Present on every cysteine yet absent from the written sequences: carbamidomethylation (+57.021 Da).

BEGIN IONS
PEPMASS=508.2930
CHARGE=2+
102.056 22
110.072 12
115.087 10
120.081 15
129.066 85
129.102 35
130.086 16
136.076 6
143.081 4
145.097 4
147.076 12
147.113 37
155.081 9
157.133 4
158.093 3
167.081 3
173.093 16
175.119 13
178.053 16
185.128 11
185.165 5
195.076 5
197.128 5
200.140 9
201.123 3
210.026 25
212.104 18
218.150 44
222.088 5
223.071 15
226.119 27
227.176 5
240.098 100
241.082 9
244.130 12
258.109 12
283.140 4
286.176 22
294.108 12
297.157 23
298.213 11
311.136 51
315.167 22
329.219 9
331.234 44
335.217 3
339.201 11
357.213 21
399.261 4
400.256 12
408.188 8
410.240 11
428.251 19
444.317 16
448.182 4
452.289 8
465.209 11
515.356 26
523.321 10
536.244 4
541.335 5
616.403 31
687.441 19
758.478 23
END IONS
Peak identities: 102.06 a(1), 115.09 int(AA-28), 129.10 y(1)-18, 130.09 y(1)-17, 143.08 int(AA), 145.10 int(AT-28), 147.11 y(1), 155.08 int(AT-18), 157.13 int(AI-28), 173.09 int(AT), 185.13 int(AI), 200.14 y(2)-18, 201.12 y(2)-17, 218.15 y(2), 226.12 int(AAT-18), 227.18 int(IL), 240.10 b(2)-18, 241.08 b(2)-17, 244.13 int(AAT), 258.11 b(2), 286.18 int(TAI), 298.21 int(AIL), 311.14 b(3)-18, 315.17 int(AATA), 331.23 y(3), 335.22 y(7)-18^2, 357.21 int(ATAI), 399.26 int(TAIL), 444.32 y(4), 515.36 y(5), 616.40 y(6), 687.44 y(7), 758.48 y(8)
Peptide: EQAATAILAK, 99%
Formula: C44H78N12O15
Matched intensity: 63%
Species: Neurospora crassa
Precursor neutral mass: 1014.571 Da

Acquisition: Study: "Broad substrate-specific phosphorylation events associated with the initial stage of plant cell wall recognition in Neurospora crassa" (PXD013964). Source species: Neurospora crassa. Experimental condition: strain: FGSC 2489; genotype: wild type; medium: Vogel's salts, pre-grown on 2% sucrose; treatment: D-galacturonic acid + L-rhamnose; dose: 1 mM each; time: 2 minute. Proteins were subjected to digestion with trypsin. Measured on Q Exactive.